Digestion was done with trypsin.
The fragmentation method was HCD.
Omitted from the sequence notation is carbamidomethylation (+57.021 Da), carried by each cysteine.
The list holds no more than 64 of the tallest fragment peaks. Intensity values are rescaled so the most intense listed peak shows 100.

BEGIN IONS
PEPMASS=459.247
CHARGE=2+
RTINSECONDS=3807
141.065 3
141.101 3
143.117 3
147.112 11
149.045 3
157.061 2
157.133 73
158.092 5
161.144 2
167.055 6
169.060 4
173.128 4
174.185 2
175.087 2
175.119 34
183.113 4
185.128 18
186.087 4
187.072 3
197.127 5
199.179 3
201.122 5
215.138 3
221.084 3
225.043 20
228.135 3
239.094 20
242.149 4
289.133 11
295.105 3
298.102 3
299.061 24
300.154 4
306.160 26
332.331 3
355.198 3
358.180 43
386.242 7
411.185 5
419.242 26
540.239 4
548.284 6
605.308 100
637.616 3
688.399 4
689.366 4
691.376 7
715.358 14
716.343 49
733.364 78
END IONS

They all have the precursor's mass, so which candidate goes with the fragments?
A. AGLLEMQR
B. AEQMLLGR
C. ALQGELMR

C. Series b and y, matched ions: 2 for A, 1 for B and 7 for C.

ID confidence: 99%
Assigned peaks: 605.308 = y(5)+, 733.364 = y(6)+, 157.133 = a(2)+, 716.343 = y(6)-NH3+, 358.180 = y(6)-H2O++, 175.119 = y(1)+, 306.160 = y(2)+, 419.242 = y(3)+, 185.128 = b(2)+, 715.358 = y(6)-H2O+, 289.133 = y(2)-NH3+, 548.284 = y(4)+, 158.092 = y(1)-NH3+, 169.060 = internal GE-H2O, 242.149 = internal LQ, 186.087 = internal QG, 300.154 = internal GEL, 187.072 = internal GE